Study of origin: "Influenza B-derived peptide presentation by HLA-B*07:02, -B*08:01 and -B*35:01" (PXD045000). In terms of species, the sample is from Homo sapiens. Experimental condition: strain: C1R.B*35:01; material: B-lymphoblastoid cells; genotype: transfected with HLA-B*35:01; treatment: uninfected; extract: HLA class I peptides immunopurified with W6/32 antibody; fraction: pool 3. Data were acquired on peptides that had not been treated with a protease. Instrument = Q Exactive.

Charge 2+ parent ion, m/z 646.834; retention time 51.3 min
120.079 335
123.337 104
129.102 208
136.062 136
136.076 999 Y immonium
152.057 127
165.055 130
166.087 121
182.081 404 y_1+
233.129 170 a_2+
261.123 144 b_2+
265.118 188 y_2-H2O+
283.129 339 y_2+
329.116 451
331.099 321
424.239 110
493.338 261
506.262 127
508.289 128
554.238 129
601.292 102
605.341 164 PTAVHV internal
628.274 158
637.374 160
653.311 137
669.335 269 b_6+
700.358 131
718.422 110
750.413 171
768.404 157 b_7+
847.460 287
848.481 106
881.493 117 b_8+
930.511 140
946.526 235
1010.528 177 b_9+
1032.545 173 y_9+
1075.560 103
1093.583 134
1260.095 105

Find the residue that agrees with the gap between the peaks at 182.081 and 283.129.
Peak-to-peak difference 101.048; matches threonine (T), residue mass 101.048.

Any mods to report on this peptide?
Modifications to report: none.

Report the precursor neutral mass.
First m/z − 1.00728, then × 2: 1291.653 Da.

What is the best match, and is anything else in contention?
YPTAVHVLETY
Chance of being right: 0.99